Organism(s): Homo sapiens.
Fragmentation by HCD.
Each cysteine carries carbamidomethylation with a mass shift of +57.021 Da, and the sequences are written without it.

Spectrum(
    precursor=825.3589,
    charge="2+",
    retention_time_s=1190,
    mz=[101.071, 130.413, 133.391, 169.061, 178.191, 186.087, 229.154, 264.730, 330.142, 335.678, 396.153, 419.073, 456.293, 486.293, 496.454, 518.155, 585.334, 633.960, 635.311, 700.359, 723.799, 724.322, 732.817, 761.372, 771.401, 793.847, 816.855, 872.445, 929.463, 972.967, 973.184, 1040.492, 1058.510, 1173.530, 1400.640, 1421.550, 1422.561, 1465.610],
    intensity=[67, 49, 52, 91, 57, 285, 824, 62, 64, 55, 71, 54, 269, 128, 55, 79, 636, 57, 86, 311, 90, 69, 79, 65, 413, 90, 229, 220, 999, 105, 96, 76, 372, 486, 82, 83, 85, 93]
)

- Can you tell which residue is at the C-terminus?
  Leucine or isoleucine (L/I).

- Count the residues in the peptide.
  16 residues in total.

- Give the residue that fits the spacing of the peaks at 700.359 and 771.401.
  The interval measures 71.042 and matches alanine (A), residue mass 71.037.

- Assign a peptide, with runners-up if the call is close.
  GQGSM(+15.99)DEGTADERAPL
Match probability: 0.99

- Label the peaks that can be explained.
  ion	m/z
Q immonium	101.071
b2-NH3	169.061
b2	186.087
y2	229.154
b4	330.142
y4	456.293
y5	585.334
y6	700.359
y14^2+	732.817
y7	771.401
precursor-NH3^2+	816.855
y8	872.445
y9	929.463
y10-H2O	1040.492
y10	1058.510
y11	1173.530
b14	1421.550
b14 isotope	1422.561

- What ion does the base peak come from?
  m/z 929.463 represents y9, namely the last 9 residues (GTADERAPL), charge 1+.

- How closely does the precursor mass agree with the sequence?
  The calculated value is m/z 825.3572, and the resulting error is +2.0 ppm.